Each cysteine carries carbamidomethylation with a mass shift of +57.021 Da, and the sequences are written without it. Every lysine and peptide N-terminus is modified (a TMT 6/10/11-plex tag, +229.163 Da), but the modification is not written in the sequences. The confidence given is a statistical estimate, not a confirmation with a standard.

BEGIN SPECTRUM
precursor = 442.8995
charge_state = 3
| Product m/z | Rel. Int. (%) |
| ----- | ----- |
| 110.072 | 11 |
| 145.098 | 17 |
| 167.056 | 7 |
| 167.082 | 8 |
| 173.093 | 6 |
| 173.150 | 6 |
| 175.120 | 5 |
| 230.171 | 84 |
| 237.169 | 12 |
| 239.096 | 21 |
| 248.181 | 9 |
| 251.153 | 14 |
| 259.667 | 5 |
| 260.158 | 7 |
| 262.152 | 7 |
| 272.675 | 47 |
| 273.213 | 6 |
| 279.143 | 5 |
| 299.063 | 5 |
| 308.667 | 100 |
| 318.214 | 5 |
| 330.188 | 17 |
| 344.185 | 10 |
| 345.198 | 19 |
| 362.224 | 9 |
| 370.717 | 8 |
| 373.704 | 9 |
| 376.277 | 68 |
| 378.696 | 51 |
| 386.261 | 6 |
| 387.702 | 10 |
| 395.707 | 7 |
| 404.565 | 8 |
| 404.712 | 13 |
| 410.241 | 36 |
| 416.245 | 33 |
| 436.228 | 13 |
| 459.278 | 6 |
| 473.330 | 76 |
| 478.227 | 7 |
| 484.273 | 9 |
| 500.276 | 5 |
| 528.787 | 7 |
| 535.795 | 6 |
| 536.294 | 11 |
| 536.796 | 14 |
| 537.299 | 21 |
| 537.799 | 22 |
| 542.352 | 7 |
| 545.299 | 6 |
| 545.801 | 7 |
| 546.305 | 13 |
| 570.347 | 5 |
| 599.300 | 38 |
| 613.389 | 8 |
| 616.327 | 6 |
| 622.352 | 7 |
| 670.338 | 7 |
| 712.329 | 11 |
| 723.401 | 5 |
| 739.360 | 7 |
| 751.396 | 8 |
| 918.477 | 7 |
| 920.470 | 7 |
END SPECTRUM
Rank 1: DRDAS[Phospho]PK
Confidence in the match: 99%
Modifications: phosphorylation on S5
Molecular formula: C47[13C]8H94N13[15N]2O20P
Precursor mass error: +1.5 ppm
Matched intensity: 53%
Annotation: 230.17 = cleaved tag | 237.17 = y2++ | 251.15 = b2++ | 308.67 = b3++ | 344.19 = b4++ | 345.20 = b1 | 376.28 = y1 | 378.70 = b5-H3PO4++ | 410.24 = precursor-H3PO4+++ | 473.33 = y2 | 484.27 = b2-NH3 | 542.35 = y3-H3PO4 | 599.30 = b3-NH3 | 613.39 = y4-H3PO4 | 616.33 = b3 | 670.34 = b4-NH3

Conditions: The analysed material came from Mus musculus. Experimental condition: strain: C57BL/6J; material: pancreatic islets.